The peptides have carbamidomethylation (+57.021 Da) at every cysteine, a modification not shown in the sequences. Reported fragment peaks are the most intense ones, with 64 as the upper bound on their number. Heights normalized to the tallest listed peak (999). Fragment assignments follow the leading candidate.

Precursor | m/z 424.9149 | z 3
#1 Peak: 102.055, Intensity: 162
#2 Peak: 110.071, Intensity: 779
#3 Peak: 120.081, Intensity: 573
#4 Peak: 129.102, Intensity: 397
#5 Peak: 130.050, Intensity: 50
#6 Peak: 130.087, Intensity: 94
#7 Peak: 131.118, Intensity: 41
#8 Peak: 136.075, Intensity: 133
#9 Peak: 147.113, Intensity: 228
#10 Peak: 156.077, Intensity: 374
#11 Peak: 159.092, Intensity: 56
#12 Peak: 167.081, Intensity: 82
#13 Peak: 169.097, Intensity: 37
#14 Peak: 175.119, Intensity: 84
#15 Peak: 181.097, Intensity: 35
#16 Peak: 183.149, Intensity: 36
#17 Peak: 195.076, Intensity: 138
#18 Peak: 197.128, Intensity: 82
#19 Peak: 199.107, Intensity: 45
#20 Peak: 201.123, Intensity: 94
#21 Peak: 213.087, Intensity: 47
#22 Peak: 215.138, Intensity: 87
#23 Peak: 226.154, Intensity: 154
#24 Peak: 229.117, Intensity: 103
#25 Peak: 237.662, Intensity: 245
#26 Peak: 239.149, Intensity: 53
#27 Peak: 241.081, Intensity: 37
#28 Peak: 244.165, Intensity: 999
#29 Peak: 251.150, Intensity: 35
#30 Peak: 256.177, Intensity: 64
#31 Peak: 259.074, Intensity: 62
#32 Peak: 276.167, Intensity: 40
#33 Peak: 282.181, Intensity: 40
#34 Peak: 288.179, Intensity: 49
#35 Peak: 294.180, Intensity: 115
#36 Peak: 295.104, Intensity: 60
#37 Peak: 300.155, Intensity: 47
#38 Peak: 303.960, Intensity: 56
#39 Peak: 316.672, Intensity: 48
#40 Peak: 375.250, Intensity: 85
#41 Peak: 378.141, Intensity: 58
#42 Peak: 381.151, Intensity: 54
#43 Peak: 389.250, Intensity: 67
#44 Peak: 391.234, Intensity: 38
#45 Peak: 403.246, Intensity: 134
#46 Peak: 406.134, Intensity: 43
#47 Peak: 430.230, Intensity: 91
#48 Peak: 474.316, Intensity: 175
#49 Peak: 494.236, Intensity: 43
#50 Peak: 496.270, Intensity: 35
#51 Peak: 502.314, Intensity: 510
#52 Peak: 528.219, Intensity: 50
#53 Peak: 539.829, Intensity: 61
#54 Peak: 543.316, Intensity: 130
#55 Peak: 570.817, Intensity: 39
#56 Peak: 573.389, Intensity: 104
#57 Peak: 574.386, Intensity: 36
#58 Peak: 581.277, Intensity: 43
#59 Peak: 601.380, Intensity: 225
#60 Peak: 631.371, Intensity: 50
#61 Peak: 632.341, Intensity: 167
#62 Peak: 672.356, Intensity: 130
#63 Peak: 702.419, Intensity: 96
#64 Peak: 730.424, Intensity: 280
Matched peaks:
* 147.113 = y1
* 244.165 = y2
* 430.230 = y4
* 543.316 = y5
* 672.356 = y6
* 256.177 = b2
* 403.246 = b3
* 502.314 = b4
* 601.380 = b5
* 730.424 = b6
* 129.102 = y1-H2O
* 130.087 = y1-NH3
* 226.154 = y2-H2O
* 239.149 = b2-NH3
* 120.081 = b2-NH3^2
* 375.250 = a3
* 474.316 = a4
* 573.389 = a5
* 201.123 = int. VE-CO
* 213.087 = int. DP
* 229.117 = int. VE
* 300.155 = int. LAD
* 102.055 = Imm-E
Assignment: VRFVVELADPK - firm
Modified residues: none | Molecular formula: C59H97N15O16 | Precursor mass error: -0.7 ppm | Intensity explained: 57% | Bonds covered: 8 of 10 | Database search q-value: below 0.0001 | Organism: Mus musculus | Measured neutral mass: 1271.723 Da | Order taken from the database: V1-R2, A8-D9

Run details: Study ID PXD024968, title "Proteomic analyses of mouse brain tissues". Sample origin: Mus musculus. The proteins were cleaved with trypsin. The instrument in this experiment was Q Exactive HF; ions were fragmented by HCD.